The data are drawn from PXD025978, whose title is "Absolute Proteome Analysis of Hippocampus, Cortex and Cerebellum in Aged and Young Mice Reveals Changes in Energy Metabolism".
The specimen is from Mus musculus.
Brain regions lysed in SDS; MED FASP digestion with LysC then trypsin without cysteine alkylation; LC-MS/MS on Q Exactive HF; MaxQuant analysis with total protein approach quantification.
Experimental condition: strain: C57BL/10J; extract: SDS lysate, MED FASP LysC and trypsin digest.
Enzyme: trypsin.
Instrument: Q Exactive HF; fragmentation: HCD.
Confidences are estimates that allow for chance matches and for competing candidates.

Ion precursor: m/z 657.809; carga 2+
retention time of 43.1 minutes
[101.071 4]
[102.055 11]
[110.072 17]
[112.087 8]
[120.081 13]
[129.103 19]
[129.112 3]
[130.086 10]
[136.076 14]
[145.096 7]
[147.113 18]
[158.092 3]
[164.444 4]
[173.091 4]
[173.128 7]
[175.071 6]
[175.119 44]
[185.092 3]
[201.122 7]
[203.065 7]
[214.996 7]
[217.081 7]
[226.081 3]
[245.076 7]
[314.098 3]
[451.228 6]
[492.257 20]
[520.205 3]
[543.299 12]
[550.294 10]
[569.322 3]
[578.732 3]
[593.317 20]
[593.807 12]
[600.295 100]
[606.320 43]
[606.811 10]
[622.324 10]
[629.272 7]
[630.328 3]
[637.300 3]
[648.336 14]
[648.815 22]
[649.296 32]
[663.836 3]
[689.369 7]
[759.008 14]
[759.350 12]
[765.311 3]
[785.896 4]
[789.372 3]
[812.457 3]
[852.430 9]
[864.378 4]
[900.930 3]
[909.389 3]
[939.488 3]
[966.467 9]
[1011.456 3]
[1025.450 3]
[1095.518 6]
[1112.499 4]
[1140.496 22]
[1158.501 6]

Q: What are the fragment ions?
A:
| m/z | ion |
|---|---|
| 175.119 | y1 |
| 451.228 | y3 |
| 550.294 | y4 |
| 492.257 | y7(2+) |
| 600.295 | y9(2+) |
| 203.065 | b2 |
| 765.311 | b6 |
| 864.378 | b7 |
| 1011.456 | b8 |
| 1140.496 | b9 |
| 158.092 | y1-NH3 |
| 689.369 | y5-NH3 |
| 852.430 | y6-NH3 |
| 966.467 | y7-NH3 |
| 1095.518 | y8-NH3 |
| 314.098 | b3-H2O |
| 175.071 | a2 |
| 1112.499 | a9 |
| 649.296 | precursor-NH3(2+) |
| 217.081 | int. SE |
| 102.055 | immonium E |
| 112.087 | immonium R-NH3 |
| 120.081 | immonium F |
| 129.112 | immonium R |
| 136.076 | immonium Y |

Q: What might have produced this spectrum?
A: DSENYRVFER
Chance of being right: 99%
Alternative assignments: none found